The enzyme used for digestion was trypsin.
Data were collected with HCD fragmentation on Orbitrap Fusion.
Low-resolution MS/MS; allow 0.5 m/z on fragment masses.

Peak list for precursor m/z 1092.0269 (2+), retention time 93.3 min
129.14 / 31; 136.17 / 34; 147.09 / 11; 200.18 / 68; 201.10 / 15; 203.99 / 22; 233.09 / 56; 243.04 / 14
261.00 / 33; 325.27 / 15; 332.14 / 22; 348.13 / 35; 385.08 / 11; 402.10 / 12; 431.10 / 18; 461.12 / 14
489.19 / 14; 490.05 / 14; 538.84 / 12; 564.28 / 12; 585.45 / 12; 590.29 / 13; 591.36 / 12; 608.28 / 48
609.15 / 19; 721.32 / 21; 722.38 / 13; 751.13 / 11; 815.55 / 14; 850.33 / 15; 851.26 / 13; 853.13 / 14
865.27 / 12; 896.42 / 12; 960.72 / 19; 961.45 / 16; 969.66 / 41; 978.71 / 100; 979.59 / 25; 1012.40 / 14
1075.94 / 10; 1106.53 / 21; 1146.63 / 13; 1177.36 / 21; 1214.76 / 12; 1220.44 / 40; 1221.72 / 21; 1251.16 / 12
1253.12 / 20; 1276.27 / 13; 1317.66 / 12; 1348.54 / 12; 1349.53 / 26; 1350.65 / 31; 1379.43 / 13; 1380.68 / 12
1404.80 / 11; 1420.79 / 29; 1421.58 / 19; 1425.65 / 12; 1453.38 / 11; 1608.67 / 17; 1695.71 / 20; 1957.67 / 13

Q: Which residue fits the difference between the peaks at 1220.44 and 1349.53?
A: Observed 129.09, residue mass 129.04, matched to glutamate (E).

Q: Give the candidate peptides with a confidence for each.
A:
- NIPYSTSAEELQEIFENAK [99%]

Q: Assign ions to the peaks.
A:
129.14	y1-H2O
136.17	imm(Y)
147.09	y1
200.18	a2
325.27	b3
332.14	y3
461.12	y4
590.29	y5-H2O
608.28	y5
609.15	y5 M+1
721.32	y6
722.38	y6 M+1
850.33	y7
961.45	y8-NH3
969.66	y17-H2O++
978.71	y17++ or y8
1220.44	y10
1349.53	y11
1420.79	y12
1608.67	y14
1695.71	y15

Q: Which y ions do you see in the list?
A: y1, y3, y4, y5, y6, y7, y10, y11, y12, y14 and y15.

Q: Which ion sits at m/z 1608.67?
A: The peak at m/z 1608.67 is the ion y14, which here means the last 14 residues (TSAEELQEIFENAK), charge 1+.

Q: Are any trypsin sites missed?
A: Missed cleavages: none.

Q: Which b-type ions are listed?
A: b3.